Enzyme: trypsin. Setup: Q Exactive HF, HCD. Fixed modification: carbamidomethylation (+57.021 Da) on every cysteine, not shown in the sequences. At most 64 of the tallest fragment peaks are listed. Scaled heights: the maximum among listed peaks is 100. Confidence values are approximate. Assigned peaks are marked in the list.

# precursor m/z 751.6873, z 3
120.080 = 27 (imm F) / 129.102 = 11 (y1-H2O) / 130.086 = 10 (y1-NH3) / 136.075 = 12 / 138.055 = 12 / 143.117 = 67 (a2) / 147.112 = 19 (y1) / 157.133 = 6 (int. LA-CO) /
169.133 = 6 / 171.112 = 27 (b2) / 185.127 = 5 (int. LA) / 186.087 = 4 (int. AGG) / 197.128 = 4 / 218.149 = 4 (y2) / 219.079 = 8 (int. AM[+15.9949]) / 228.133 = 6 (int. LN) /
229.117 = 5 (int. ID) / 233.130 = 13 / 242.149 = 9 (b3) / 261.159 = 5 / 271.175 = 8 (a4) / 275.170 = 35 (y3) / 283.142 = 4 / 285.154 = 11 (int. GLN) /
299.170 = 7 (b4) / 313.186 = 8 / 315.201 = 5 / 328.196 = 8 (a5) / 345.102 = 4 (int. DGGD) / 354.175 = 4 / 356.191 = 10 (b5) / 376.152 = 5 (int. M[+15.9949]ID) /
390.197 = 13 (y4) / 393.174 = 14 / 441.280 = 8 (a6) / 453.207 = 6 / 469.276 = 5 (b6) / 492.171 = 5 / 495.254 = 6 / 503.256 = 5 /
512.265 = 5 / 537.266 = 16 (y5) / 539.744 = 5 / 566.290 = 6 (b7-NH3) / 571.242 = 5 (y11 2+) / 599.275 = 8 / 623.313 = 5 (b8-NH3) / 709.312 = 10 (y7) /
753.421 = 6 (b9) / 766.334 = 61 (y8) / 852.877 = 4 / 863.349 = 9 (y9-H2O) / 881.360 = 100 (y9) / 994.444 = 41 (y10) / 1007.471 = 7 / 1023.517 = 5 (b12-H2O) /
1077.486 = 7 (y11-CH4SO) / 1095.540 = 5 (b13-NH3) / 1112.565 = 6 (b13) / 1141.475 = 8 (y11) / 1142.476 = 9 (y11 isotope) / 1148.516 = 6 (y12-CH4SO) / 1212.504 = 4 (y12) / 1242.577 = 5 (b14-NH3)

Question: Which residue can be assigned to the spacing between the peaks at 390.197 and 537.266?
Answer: Peak-to-peak difference 147.069; matches phenylalanine (F), residue mass 147.068.

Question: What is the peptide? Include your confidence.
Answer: GLAGGLNGLNSSAM[+15.9949]IDGGDFDGAK
Match confidence: 99%

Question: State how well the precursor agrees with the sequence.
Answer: Calculation gives m/z 751.6866, hence an error of +1.0 ppm.

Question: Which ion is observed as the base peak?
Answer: The annotation at m/z 881.360 is y9, which stands for the last 9 residues (DGGDFDGAK), charge 1+.

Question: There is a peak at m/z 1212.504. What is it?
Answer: m/z 1212.504 is identified as y12, representing the last 12 residues (AMIDGGDFDGAK), charge 1+.

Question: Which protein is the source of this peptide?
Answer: Protochlorophyllide reductase B, chloroplastic (PORB, P21218, Arabidopsis thaliana), residues 251 to 274; number of other genes with the same peptide: 1.